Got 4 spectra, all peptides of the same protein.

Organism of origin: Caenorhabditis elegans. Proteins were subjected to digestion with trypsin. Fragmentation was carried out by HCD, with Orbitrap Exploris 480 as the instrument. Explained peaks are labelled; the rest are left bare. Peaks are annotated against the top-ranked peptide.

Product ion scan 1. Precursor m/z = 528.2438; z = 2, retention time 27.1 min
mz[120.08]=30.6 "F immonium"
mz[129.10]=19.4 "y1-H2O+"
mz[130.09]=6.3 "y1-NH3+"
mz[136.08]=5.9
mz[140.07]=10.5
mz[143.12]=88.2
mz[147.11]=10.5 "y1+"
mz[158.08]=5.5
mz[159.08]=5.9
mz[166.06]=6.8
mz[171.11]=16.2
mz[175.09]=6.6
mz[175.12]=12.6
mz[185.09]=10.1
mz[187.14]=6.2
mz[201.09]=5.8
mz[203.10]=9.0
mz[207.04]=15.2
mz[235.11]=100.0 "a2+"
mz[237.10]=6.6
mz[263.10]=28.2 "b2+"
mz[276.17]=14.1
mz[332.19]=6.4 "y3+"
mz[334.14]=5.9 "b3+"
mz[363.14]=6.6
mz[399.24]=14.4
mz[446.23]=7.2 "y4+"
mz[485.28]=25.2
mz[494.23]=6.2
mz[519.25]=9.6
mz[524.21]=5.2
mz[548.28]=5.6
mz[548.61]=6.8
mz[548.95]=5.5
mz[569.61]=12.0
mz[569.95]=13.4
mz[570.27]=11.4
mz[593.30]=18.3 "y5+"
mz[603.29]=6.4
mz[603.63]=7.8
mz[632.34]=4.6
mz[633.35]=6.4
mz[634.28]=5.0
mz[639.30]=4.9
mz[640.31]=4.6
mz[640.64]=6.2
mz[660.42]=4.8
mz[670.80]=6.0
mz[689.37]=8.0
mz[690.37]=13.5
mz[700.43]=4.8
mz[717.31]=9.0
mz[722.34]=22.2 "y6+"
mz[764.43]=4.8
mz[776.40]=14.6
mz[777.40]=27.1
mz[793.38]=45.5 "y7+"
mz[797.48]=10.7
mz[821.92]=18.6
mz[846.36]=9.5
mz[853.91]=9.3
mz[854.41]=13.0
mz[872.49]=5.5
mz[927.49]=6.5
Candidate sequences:
1. DFAEFNGQK (0.99)

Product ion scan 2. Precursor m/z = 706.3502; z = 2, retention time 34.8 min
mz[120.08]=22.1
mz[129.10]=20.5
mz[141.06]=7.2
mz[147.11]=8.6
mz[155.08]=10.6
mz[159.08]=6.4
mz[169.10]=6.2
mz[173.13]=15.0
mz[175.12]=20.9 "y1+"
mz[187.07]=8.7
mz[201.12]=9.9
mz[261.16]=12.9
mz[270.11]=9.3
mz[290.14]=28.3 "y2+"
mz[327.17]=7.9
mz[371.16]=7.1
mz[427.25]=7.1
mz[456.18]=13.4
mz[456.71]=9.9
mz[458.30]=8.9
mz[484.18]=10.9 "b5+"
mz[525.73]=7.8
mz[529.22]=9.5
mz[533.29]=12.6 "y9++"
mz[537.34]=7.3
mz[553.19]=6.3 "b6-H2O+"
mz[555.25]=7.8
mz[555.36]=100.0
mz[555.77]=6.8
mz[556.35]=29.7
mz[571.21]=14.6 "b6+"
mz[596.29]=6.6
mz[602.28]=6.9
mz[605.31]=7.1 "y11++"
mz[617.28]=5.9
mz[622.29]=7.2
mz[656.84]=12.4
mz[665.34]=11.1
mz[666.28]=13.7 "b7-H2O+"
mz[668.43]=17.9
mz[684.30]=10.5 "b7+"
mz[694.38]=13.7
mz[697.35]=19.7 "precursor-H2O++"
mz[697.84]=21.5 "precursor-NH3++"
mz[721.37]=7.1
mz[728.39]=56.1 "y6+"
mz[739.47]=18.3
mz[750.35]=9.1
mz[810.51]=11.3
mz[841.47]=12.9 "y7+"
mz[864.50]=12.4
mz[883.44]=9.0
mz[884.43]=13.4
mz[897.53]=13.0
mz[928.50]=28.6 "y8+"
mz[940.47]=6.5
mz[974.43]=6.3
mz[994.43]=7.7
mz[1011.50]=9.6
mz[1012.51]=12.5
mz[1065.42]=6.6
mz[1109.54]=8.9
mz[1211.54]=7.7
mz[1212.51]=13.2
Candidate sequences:
1. SDSGHSIPLLDDR (0.90)

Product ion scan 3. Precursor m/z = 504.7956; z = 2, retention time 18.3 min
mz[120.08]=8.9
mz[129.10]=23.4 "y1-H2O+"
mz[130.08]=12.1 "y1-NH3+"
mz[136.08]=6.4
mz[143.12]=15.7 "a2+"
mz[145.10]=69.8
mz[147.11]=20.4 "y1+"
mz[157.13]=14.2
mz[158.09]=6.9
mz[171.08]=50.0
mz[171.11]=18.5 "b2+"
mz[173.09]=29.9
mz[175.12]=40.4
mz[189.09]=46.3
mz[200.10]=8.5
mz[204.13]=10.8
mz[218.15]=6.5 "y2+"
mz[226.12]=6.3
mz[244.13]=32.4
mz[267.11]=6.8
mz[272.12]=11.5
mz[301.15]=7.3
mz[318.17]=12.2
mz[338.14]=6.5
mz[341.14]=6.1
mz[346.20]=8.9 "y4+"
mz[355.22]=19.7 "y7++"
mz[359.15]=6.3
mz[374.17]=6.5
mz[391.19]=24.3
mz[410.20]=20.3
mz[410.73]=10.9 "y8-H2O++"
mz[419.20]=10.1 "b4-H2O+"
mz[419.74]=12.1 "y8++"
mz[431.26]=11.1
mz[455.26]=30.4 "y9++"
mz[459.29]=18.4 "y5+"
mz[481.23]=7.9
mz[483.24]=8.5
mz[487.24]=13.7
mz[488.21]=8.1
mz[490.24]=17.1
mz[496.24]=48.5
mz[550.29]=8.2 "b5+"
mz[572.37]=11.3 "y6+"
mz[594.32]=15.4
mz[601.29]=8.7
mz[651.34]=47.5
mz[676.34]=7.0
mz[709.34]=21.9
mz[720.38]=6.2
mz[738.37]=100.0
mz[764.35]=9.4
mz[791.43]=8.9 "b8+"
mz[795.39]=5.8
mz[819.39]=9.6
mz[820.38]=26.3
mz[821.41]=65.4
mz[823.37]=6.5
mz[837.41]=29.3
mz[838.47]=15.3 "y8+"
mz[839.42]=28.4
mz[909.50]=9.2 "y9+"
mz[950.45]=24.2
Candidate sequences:
1. VAEHILGAAK (0.99)

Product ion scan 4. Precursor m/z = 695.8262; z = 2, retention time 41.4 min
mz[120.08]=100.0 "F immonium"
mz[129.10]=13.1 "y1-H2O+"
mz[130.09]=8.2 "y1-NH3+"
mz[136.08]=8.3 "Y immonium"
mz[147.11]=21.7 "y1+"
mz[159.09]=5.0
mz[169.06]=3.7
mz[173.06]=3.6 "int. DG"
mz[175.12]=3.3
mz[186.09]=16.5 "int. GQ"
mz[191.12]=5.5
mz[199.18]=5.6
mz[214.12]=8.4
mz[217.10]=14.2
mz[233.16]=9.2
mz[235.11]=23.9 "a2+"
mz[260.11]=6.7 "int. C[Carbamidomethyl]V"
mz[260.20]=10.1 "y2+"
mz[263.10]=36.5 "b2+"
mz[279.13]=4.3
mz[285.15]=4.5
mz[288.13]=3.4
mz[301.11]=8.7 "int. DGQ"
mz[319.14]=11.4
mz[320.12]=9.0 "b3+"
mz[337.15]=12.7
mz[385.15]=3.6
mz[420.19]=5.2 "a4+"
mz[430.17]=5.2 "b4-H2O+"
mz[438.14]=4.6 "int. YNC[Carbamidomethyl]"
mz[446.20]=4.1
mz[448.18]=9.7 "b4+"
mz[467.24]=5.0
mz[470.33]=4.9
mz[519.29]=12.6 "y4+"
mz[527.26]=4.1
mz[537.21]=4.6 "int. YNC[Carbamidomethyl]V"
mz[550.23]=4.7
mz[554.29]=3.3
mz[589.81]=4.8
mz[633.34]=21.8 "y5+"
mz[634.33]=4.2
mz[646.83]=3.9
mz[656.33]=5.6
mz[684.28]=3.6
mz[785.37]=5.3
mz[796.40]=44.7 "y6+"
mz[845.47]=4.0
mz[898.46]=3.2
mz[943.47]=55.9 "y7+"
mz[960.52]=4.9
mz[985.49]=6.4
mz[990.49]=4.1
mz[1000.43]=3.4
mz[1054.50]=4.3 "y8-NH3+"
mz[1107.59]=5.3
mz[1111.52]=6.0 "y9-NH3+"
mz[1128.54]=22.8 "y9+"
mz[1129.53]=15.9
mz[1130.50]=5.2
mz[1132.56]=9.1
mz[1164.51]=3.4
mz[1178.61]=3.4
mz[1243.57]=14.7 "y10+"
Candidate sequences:
1. FDGQFYNC[Carbamidomethyl]VIK (0.99)

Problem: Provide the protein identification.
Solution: Queuosine 5'-phosphate N-glycosylase/hydrolase (C11D2.4, O45069).

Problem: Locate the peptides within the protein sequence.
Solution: VAEHILGAAK (33-42), SDSGHSIPLLDDR (136-148), FDGQFYNCVIK (163-173), DFAEFNGQK (194-202).

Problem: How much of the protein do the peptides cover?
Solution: Sequence coverage: 43/344 residues, 12%.